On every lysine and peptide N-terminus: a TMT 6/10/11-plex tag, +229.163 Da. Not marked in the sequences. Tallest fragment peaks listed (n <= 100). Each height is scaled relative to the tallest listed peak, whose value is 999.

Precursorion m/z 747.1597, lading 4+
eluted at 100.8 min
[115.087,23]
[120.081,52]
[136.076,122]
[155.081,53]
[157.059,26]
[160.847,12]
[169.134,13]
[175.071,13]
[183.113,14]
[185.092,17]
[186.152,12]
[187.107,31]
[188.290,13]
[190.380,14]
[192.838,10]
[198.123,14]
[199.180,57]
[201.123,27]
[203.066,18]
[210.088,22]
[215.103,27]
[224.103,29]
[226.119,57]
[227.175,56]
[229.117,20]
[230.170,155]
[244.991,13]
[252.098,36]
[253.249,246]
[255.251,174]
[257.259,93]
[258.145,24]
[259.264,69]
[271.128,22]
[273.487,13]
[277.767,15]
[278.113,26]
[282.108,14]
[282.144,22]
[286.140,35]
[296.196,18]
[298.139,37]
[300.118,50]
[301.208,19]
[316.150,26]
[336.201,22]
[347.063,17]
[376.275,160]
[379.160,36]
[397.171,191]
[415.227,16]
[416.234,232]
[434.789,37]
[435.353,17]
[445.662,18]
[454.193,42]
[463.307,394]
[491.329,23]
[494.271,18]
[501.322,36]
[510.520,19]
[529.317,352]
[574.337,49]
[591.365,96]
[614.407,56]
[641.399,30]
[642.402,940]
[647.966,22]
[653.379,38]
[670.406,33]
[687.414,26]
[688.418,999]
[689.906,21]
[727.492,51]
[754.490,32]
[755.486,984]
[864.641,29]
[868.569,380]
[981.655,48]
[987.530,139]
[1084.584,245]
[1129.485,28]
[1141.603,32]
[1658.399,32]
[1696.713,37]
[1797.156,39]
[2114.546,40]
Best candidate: ADLLILLSDVDGLYNGPPSDPQSK, 99%
Mass error: -0.5 ppm
Cleavages seen: 14 of 23
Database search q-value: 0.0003
From protein: Delta-1-pyrroline-5-carboxylate synthase (KIW84_053650, A0A9D4WVI4)
Observed mass: 2984.610 Da
Identified fragments: 136.076 = immonium Y, 155.081 = internal-GP, 175.071 = internal-SD-CO, 183.113 = internal-LS-H2O, 185.092 = internal-PS, 187.107 = internal-DV-CO, 198.123 = internal-PQ-CO, 199.180 = internal-LL-CO, 201.123 = internal-LS, 203.066 = internal-SD, 215.103 = internal-DV, 226.119 = internal-PQ, 227.175 = internal-LL, 229.117 = internal-DL, 230.170 = tag ion, 278.113 = internal-YN, 282.108 = internal-PSD-H2O, 282.144 = internal-PPS, 286.140 = internal-DGL, 298.139 = internal-LSD-H2O, 300.118 = internal-PSD, 301.208 = b(1), 316.150 = internal-LSD, 336.201 = y(4)-NH3^2, 376.275 = y(1), 397.171 = internal-PPSD, 416.234 = b(2), 463.307 = y(2), 494.271 = y(7)^2, 501.322 = a(3), 529.317 = b(3), 574.337 = y(3)-NH3, 591.365 = y(3), 614.407 = a(4), 642.402 = b(4), 670.406 = y(4)-H2O, 688.418 = y(4), 727.492 = a(5), 755.486 = b(5), 868.569 = b(6), 981.655 = b(7), 987.530 = y(7), 1084.584 = y(8), 1141.603 = y(9)

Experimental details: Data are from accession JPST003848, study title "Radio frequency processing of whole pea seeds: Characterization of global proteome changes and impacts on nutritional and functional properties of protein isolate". Sample species: Lathyrus oleraceus subsp. oleraceus. Sample details: material: seed protein isolate. Digestion protease: trypsin. Measurements were performed with Q Exactive as the instrument.